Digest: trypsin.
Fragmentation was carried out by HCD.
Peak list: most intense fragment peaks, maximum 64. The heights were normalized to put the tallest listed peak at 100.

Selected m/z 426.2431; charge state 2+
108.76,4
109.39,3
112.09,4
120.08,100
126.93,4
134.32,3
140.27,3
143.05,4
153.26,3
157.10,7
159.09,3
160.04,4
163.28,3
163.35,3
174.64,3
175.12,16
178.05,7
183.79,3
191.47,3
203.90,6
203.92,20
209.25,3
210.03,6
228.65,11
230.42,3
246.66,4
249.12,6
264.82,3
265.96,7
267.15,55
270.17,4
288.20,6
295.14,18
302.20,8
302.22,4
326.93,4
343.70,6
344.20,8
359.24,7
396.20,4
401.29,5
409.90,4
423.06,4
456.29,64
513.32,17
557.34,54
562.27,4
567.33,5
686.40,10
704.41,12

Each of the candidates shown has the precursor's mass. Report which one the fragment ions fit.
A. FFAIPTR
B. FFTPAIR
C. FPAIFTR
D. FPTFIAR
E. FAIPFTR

FFTPAIR, choice B.

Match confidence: 99%
Annotation:
imm F	120.08
y(4)	456.29
a(2)	267.15
y(5)	557.34
b(2)	295.14
y(1)	175.12
y(6)	704.41
y(4)^2+	228.65
y(6)-H2O	686.40
y(3)	359.24
y(6)-H2O^2+	343.70
y(2)	288.20
internal-FT	249.12
y(5)-H2O^2+	270.17
imm R-NH3	112.09
b(3)	396.20